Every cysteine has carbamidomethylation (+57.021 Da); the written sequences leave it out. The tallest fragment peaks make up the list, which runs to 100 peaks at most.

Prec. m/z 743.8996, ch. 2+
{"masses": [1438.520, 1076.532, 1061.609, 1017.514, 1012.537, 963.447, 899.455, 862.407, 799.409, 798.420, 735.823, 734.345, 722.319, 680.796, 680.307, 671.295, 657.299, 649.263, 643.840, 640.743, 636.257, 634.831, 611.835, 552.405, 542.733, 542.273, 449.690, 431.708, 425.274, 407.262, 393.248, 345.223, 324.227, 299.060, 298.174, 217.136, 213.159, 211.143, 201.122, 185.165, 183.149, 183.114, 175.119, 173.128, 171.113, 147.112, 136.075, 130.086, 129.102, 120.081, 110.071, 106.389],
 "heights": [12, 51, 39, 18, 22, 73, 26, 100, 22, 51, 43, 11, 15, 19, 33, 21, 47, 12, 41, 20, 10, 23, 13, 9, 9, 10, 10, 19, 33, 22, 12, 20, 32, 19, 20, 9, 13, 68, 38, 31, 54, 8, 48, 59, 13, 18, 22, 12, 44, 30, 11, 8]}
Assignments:
175.119,y1
862.407,y8
431.708,y8^2
963.447,y9
1076.532,y10
643.840,y12^2
201.122,b2
298.174,b3
899.455,y9-CH4SO
1012.537,y10-CH4SO
634.831,y12-H2O^2
183.114,b2-H2O
393.248,b4-H2O
173.128,a2
324.227,internal LPL
425.274,internal PLLT
First choice: SLPLLTPM(ox)SEVAGR [fairly high]
PTMs: oxidation on M8 | Calculated monoisotopic mass: 1485.7861 Da | Precursor error: -1.0 ppm | Bond coverage: 6 of 13 | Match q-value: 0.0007 | Source protein: Alanine dehydrogenase (BATR1942_13785, A0ABM5M0W5) | Residues: 124-137 | Taxon: Bacillus atrophaeus | Precursor neutral mass: 1485.785 Da | Residues the ladder does not order: S1-L2, P7-G13

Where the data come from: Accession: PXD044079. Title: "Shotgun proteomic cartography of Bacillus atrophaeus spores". Taxonomy: Bacillus atrophaeus ATCC 9372. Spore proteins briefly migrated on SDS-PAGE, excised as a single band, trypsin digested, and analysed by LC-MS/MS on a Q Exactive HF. Experimental condition: strain: ATCC 9372; material: spores; extract: SDS-PAGE single band, trypsin digest. The sample was digested using trypsin. The instrument was Q Exactive HF.